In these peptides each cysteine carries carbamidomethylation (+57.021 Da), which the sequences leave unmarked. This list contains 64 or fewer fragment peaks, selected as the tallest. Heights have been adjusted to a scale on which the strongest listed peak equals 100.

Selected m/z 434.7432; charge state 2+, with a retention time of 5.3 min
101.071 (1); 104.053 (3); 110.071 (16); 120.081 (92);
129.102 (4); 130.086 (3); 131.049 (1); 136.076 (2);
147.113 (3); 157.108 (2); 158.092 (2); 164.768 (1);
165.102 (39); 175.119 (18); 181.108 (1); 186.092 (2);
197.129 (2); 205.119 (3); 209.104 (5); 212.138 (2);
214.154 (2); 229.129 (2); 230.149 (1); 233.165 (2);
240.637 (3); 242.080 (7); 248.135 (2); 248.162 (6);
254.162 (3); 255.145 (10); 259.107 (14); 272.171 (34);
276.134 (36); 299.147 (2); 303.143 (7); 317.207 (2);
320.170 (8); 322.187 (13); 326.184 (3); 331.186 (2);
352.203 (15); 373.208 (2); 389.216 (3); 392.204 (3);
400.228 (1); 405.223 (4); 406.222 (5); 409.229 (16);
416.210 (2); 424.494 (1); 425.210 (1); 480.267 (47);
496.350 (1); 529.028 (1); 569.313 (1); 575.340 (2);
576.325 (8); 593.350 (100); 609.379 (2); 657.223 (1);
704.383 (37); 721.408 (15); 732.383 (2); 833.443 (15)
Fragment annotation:
- 175.12: y1
- 272.17: y2
- 409.23: y3
- 480.27: y4
- 240.64: y4++
- 593.35: y5
- 721.41: y6
- 276.13: b2
- 389.22: b3
- 157.11: y1-H2O
- 158.09: y1-NH3
- 254.16: y2-H2O
- 255.15: y2-NH3
- 392.20: y3-NH3
- 576.33: y5-NH3
- 704.38: y6-NH3
- 259.11: b2-NH3
- 181.11: int AH-CO
- 209.10: int AH
- 322.19: int LAH
- 101.07: immonium Q
- 110.07: immonium H
- 120.08: immonium F
Top candidate: FQLAHPR (0.99)
Modified residues: none
Elemental formula: C40H61N13O9
Intensity explained: 74%
Bonds covered: 6 of 6
Observed mass: 867.472 Da

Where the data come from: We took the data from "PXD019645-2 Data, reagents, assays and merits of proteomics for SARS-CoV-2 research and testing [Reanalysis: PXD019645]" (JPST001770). The proteins were cleaved with trypsin. Acquisition was done on Orbitrap Fusion Lumos.